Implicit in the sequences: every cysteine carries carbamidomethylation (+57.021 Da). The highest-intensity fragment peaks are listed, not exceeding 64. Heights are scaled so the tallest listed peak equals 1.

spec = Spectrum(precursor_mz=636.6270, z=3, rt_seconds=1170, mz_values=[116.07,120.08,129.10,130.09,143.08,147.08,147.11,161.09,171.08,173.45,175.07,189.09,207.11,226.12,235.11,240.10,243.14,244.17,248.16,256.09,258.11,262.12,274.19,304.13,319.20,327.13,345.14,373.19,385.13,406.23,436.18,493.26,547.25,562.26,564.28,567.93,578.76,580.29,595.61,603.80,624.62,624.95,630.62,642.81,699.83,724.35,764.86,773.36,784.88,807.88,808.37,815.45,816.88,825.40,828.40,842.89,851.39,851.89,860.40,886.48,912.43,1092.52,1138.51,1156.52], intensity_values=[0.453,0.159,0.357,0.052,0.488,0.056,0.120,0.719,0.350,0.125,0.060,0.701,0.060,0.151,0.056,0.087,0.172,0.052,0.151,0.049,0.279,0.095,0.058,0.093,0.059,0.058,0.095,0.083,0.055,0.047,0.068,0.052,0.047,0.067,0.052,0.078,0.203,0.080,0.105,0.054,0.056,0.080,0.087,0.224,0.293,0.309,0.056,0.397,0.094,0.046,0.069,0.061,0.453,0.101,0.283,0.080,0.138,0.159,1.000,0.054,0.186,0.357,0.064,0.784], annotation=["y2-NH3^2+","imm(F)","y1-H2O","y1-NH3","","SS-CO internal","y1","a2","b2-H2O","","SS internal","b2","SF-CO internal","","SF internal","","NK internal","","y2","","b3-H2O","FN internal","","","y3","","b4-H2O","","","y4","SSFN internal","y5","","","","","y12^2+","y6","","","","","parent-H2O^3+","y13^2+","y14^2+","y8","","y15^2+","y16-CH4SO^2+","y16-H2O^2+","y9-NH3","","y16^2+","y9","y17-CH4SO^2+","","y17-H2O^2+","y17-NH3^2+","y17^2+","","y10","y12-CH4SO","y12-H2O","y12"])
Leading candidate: STSSFNKPM[Oxidation]STSGSSSATK 99%
Molecular formula: C76H126N22O33S | Mass error: +0.7 ppm | Species: Sulfurospirillum multivorans

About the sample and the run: The study's record names Sulfurospirillum multivorans and Sulfurospirillum cavolei NBRC 109482. Sample details: material: cells; extract: crude extract, short SDS gel cleanup. Cleaved with trypsin. Setup: Orbitrap Fusion, HCD.